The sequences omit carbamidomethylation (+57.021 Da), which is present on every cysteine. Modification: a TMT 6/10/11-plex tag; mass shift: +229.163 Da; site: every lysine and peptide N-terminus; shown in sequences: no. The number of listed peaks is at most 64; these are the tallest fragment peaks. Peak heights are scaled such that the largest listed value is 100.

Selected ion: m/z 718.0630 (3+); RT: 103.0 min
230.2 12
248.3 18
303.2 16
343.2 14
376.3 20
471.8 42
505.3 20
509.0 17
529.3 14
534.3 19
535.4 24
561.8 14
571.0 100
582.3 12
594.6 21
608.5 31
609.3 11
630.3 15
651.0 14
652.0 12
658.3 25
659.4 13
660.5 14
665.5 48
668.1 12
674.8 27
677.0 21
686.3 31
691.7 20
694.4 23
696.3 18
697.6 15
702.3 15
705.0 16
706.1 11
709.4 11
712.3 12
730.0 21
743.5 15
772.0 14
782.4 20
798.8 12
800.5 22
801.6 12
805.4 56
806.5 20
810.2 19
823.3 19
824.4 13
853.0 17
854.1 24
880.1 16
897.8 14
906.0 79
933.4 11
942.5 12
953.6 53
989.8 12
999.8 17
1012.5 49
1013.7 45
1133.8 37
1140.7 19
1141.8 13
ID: SVITLGPDPTHFGNQAIR - 0.99
Chemical formula: C93[13C]4H155N26[15N]O28
Calculated mass: 2151.1639 Da
Precursor mass error: +1.5 ppm
Matched intensity: 38%
Cleavages seen: 10 of 17
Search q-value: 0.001
Source protein: THO complex subunit 2 (PAPYR_1167, A0ABQ8US96)
Position in protein: 289-306
Assignments:
* 471.8 = y8 2+
* 529.3 = b3
* 571.0 = y10 2+
* 630.3 = b4
* 658.3 = y6
* 659.4 = y6 M+1
* 665.5 = b11-H2O 2+
* 677.0 = y12 2+
* 712.3 = p-H2O 3+
* 743.5 = b5
* 782.4 = b6-H2O
* 800.5 = b6
* 801.6 = b6 M+1
* 805.4 = y7
* 806.5 = y7 M+1
* 933.4 = b16 2+
* 942.5 = y8
* 989.8 = b17 2+
* 1012.5 = b8
* 1140.7 = y10
* 1141.8 = y10 M+1

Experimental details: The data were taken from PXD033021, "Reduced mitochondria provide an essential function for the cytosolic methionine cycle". Origin (species): Paratrimastix pyriformis. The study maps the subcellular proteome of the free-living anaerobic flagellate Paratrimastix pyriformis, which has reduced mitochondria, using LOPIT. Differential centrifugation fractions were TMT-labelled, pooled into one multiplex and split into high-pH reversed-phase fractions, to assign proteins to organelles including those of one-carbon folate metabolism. Sample conditions: material: cells; tmt channels: differential centrifugation subcellular fractions (LOPIT). Proteolysis was carried out with trypsin. MS/MS on Orbitrap Fusion, fragmentation by CID. MS2 resolution: low (0.5 m/z tolerance).